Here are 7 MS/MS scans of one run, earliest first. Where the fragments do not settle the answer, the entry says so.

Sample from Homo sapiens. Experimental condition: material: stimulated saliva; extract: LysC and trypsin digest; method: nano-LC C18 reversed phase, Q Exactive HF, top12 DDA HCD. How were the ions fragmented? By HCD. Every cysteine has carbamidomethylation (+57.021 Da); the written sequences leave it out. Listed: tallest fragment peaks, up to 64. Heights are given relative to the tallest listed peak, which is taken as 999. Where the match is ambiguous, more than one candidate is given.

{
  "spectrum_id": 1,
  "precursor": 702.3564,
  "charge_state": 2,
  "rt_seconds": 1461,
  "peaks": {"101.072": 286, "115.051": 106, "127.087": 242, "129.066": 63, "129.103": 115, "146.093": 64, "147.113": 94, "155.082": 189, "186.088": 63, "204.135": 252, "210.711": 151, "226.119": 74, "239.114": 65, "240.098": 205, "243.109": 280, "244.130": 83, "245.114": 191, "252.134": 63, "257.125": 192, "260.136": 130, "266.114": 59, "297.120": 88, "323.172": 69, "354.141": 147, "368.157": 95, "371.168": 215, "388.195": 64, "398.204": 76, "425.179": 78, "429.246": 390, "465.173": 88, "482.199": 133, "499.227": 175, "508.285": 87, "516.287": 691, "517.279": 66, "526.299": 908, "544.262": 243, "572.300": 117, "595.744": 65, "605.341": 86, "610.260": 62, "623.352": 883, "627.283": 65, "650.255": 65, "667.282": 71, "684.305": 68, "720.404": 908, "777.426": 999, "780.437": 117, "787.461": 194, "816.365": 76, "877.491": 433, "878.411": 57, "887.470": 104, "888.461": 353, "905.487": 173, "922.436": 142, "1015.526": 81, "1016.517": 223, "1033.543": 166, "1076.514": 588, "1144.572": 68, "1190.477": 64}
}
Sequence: GGQQQQGPPPPQGK [very strong]
PTMs: none
Elemental formula: C59H94N20O20
Precursor mass error: +2.1 ppm
Explained intensity: 64%
Bond coverage: 11 of 13
From protein: Salivary acidic proline-rich phosphoprotein 1/2 (PRH1, P02810)
Ions assigned: y8 = 777.426, y5 = 526.299, y7 = 720.404, y6 = 623.352, y4 = 429.246, y9-NH3 = 888.461, imm Q = 101.072, b3 = 243.109, y2 = 204.135, int(GP-CO) = 127.087, y10-NH3 = 1016.517, b4 = 371.168, int(QQ) = 257.125, int(GP) = 155.082, b5 = 499.227, y9 = 905.487, y10 = 1033.543, b4-NH3 = 354.141, b5-NH3 = 482.199, y1-H2O = 129.103, b2 = 115.051, y1 = 147.113, int(PQ) = 226.119, b7-NH3 = 667.282, int(PPQ) = 323.172, b7 = 684.305, y11-NH3 = 1144.572, y10++ = 517.279, b6 = 627.283, int(GQ) = 186.088, int(GPP) = 252.134, b6-NH3 = 610.260, b9 = 878.411

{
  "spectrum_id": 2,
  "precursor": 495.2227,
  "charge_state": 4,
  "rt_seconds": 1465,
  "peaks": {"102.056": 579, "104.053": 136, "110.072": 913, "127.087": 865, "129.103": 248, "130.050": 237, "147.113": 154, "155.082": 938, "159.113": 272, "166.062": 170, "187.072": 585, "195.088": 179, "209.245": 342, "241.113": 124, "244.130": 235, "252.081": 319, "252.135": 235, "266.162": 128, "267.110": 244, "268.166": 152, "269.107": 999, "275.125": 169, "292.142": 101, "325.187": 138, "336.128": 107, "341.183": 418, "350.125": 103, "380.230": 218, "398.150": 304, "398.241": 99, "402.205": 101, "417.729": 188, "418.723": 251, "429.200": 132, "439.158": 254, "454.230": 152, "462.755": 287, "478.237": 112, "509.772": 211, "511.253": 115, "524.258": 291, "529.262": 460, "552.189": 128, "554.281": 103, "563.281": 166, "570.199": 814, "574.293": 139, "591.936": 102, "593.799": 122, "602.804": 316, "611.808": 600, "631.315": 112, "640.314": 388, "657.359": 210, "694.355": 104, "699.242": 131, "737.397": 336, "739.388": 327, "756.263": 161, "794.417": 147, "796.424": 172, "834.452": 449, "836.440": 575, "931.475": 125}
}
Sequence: MHEGDEGPGHHHKPGLGEG [very strong]
PTMs: none
Elemental formula: C82H120N28O28S
Precursor mass error: +3.5 ppm
Explained intensity: 63%
Bond coverage: 11 of 18
From protein: Protein S100-A9 (S100A9, P06702)
Ions assigned: b2 = 269.107, int(GP) = 155.082, imm H = 110.072, int(GP-CO) = 127.087, b5 = 570.199, y12++ = 611.808, y2-H2O = 187.072, imm E = 102.056, y6 = 529.262, y13++ = 640.314, y12-H2O++ = 602.804, b3 = 398.150, int(HEGD) = 439.158, int(HE) = 267.110, y7 = 657.359, int(GH) = 195.088, int(HH) = 275.125, y11++ = 563.281, b7 = 756.263, int(PGLGE) = 454.230, int(PGL) = 268.166, y8 = 794.417, int(PGLG) = 325.187, imm M = 104.053, int(PGHH) = 429.200, b6 = 699.242, int(HK) = 266.162, b5-H2O = 552.189, y9 = 931.475, a2 = 241.113, y6-H2O = 511.253, y13-H2O++ = 631.315, int(PGHHHK) = 694.355, y11-H2O++ = 554.281, b6++ = 350.125, b17+++ = 591.936, int(PGH) = 292.142

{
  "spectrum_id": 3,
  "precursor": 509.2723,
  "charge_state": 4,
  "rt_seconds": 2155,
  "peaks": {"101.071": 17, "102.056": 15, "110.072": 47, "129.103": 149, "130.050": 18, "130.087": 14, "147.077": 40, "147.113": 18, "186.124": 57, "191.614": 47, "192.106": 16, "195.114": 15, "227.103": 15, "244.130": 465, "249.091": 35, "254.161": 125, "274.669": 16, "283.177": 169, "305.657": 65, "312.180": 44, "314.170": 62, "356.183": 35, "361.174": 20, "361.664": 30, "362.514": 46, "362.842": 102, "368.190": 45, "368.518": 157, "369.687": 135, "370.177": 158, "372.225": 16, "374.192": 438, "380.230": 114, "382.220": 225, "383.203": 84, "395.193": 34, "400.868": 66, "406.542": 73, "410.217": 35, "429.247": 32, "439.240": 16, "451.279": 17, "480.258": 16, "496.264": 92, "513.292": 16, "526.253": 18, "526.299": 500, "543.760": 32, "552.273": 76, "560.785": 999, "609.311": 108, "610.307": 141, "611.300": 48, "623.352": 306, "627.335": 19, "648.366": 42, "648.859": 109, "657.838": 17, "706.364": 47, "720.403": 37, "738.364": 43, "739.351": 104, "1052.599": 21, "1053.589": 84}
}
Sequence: RPQGGNQPQ(+0.98)RPPPPPGKPQ [weak]; or RPQGGNQ(+0.98)PQRPPPPPGKPQ [weak]
From protein: Basic salivary proline-rich protein 4 (PRB4, P10163)
Ions assigned for the leading candidate: b10++ = 560.785, y5 = 526.299, y2 = 244.130, b10+++ = 374.192, y6 = 623.352, b3 = 382.220, int(PGK) = 283.177, b6 = 610.307, b7++ = 369.687, b2 = 254.161, int(PPGK) = 380.230, y12++ = 648.859, b11++ = 609.311, b5 = 496.264, int(PQ(+0.98)R) = 383.203, y10-NH3 = 1053.589, b10-NH3++ = 552.273, b11+++ = 406.542, b6++ = 305.657, int(GK) = 186.124, b13++ = 706.364, b3++ = 191.614, y6++ = 312.180, b7 = 738.364, y1 = 147.077, y7 = 720.403, y4 = 429.247, b7-NH3++ = 361.174, y1-NH3 = 130.050, imm Q = 101.071, b12++ = 657.838, b4 = 439.240, int(PQ(+0.98)RP) = 480.258, y3 = 372.225, y2-NH3 = 227.103, int(PP) = 195.114

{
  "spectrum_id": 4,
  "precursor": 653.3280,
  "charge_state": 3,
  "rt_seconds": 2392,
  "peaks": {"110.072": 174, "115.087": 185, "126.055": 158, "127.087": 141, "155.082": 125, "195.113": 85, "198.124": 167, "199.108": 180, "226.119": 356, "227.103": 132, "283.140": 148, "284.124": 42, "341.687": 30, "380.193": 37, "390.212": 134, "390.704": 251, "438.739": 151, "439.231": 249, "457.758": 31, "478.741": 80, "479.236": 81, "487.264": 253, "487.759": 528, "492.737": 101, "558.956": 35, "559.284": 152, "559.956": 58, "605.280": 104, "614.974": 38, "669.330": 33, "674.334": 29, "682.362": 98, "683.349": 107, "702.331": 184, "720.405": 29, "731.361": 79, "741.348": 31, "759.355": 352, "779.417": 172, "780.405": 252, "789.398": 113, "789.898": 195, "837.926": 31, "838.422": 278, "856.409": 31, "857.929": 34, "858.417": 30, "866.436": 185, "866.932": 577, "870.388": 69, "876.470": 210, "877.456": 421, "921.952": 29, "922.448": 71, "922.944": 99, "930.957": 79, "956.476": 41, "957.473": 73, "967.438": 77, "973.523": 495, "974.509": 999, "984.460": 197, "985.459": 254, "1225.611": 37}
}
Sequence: PQGPPQQGGHPPPPQ(+0.98)GRPQ [strong]; or PQGPPQQGGHPPPPQGRPQ(+0.98) [very weak]
PTMs: deamidation on Q15
Elemental formula: C85H128N28O26
Precursor mass error: +3.4 ppm
Explained intensity: 62%
Bond coverage: 10 of 18
From protein: Salivary acidic proline-rich phosphoprotein 1/2 (PRH1, P02810)
Ions assigned for the leading candidate: y9 = 974.509, y17++ = 866.932, y9++ = 487.759, y8 = 877.456, b2 = 226.119, y16++ = 838.422, y7 = 780.405, y7++ = 390.704, y8++ = 439.231, b10 = 984.460, y15++ = 789.898, imm H = 110.072, a2 = 198.124, y16+++ = 559.284, b3 = 283.140, int(GP-CO) = 127.087, y2-NH3 = 227.103, int(GP) = 155.082, y6 = 683.349, int(PQQGGH) = 605.280, b10++ = 492.737, y18-NH3++ isotope = 922.944, int(PP) = 195.113, y18++ = 930.957, b10-NH3 = 967.438, y9-NH3 = 957.473, y18-NH3++ = 922.448, int(PQ(+0.98)G) = 284.124, a10 = 956.476, b4 = 380.193, y12 = 1225.611, b17++ = 857.929, y17-NH3++ = 858.417

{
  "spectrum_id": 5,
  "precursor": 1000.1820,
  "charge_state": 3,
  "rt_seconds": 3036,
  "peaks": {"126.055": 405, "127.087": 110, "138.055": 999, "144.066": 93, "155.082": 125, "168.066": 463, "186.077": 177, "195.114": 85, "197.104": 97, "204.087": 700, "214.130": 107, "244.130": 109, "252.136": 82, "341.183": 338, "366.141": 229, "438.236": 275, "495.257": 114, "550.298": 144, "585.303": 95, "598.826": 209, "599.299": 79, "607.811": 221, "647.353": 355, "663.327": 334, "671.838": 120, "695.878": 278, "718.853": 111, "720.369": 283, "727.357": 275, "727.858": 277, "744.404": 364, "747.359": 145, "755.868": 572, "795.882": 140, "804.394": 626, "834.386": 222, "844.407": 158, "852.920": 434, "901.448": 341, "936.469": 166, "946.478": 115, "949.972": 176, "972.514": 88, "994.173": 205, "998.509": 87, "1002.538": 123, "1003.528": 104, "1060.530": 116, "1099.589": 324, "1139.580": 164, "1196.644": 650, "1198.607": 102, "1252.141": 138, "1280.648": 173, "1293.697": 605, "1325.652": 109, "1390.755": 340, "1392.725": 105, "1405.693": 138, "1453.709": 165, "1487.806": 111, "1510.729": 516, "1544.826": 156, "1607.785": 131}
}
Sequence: GRPQGPPQQGGHQQGPPPPPPGKPQGPPPQ via the M+1 peak [strong]
PTMs: none
Elemental formula: C132H201N43O38
Explained intensity: 71%
Bond coverage: 17 of 29
From protein: Salivary acidic proline-rich phosphoprotein 1/2 (PRH1, P02810)
Ions assigned: y12 = 1196.644, b16++ = 804.394, y13 = 1293.697, b15++ = 755.868, b15 = 1510.729, b17++ = 852.920, y15++ = 744.404, y13++ = 647.353, b18++ = 901.448, y14 = 1390.755, y3 = 341.183, b13++ = 663.327, y11 = 1099.589, y7 = 720.369, y14++ = 695.878, b14++ isotope = 727.858, y4 = 438.236, b14++ = 727.357, y12++ = 598.826, precursor-NH3+++ = 994.173, b19++ = 949.972, b26++ = 1280.648, b14 = 1453.709, b23++ = 1139.580, b17-NH3++ = 844.407, y16 = 1544.826, b15-NH3++ = 747.359, y11++ = 550.298, b16-NH3++ = 795.882, b25++ = 1252.141, b16 = 1607.785, int(GP) = 155.082, y10 = 1002.538, b11 = 1060.530, b9 = 946.478, y5 = 495.257, y15 = 1487.806, int(GP-CO) = 127.087, y2 = 244.130, b13 = 1325.652, b2 = 214.130, b2-NH3 = 197.104, b20++ = 998.509, int(PP) = 195.114, int(GPP) = 252.136, b12++ = 599.299

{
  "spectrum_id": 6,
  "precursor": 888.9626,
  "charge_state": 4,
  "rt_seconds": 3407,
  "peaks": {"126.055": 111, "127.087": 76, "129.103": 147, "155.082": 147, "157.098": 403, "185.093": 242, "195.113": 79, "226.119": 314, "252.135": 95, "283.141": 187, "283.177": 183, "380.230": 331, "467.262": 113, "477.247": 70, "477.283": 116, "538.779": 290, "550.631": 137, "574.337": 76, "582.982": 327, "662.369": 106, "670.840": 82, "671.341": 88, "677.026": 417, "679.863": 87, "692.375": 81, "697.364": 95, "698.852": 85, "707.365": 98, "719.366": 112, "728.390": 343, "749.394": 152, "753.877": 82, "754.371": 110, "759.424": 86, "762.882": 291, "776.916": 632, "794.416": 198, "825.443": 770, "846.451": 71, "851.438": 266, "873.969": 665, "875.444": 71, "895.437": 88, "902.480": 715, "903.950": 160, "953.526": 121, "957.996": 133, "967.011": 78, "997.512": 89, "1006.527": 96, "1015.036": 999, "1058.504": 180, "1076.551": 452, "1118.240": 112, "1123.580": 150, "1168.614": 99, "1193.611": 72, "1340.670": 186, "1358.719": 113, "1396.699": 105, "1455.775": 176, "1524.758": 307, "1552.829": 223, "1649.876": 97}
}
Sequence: SPPGKPQGPPPQGGNQPQGPPPPPGKPQGPPPQGGNK [very strong]
PTMs: none
Elemental formula: C157H242N48O47
Precursor mass error: +5.4 ppm
Explained intensity: 88%
Bond coverage: 19 of 36
Ions assigned: y21++ = 1015.036, y17++ = 825.443, y19++ = 902.480, y18++ = 873.969, y16++ = 776.916, y11 = 1076.551, y21+++ = 677.026, a2 = 157.098, y15++ = 728.390, int(PPGK) = 380.230, y18+++ = 582.982, int(PQ) = 226.119, b16 = 1524.758, b16++ = 762.882, y11++ = 538.779, y9 = 851.438, b2 = 185.093, y16 = 1552.829, y8 = 794.416, int(PQG) = 283.141, int(PGK) = 283.177, y15 = 1455.775, b19++ = 903.950, b8 = 749.394, y35+++ = 1123.580, int(PG) = 155.082, y1-H2O = 129.103, y17+++ = 550.631, y20-NH3++ = 957.996, int(PPGKP) = 477.283, y14 = 1358.719, b5 = 467.262, b16-NH3++ = 754.371, b15 = 1396.699, b12 = 1168.614, y17 = 1649.876, y21-NH3++ = 1006.527, y5++ = 252.135, y7 = 697.364, b19-NH3++ = 895.437, y14++ = 679.863, b15++ = 698.852, b16-H2O++ = 753.877, b7 = 692.375, int(PP) = 195.113, int(PG-CO) = 127.087, int(PPPPGK) = 574.337, b9 = 846.451, b18++ = 875.444, int(PQGPP) = 477.247

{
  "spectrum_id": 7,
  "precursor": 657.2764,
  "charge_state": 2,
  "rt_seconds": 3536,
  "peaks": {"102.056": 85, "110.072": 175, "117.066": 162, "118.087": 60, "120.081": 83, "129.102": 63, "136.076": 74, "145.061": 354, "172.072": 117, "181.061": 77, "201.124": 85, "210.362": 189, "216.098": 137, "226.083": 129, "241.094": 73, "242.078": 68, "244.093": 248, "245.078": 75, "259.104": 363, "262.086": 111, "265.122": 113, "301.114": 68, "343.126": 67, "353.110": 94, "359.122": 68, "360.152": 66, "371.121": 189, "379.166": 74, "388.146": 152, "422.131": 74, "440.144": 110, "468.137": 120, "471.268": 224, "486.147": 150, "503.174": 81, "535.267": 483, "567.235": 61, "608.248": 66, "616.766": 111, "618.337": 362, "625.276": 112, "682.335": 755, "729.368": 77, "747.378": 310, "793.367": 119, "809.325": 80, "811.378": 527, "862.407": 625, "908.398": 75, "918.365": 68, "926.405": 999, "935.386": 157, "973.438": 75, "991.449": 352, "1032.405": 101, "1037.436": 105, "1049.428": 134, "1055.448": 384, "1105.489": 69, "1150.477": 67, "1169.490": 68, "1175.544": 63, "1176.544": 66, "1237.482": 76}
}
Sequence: SGNEDEFRNM(+15.99)V [very strong]
PTMs: oxidation on M10
Elemental formula: C52H80N16O22S
Precursor mass error: +2.2 ppm
Explained intensity: 84%
Bond coverage: 9 of 10
Ions assigned: y7 = 926.405, y5 = 682.335, y7-CH4SO = 862.407, y6 = 811.378, y4 = 535.267, y8 = 1055.448, b3 = 259.104, y5-CH4SO = 618.337, b2 = 145.061, y8-CH4SO = 991.449, y6-CH4SO = 747.378, int(NE) = 244.093, y4-CH4SO = 471.268, b4-NH3 = 371.121, a2 = 117.066, b8 = 935.386, b4 = 388.146, b5-NH3 = 486.147, int(NE-CO) = 216.098, b9 = 1049.428, int(NE-H2O) = 226.083, y6-H2O = 793.367, int(GN) = 172.072, y2 = 265.122, precursor-CH4SO++ = 625.276, int(NM(+15.99)) = 262.086, y8-H2O = 1037.436, b9-NH3 = 1032.405, imm E = 102.056, y2-CH4SO = 201.124, imm F = 120.081, b5 = 503.174, int(ED) = 245.078, y7-H2O = 908.398, y3 = 379.166, b3-H2O = 241.094, y9-CH4SO = 1105.489, b8-NH3 = 918.365, b3-NH3 = 242.078, int(NED) = 359.122, y9 = 1169.490, int(GNE) = 301.114, a4 = 360.152, y1 = 118.087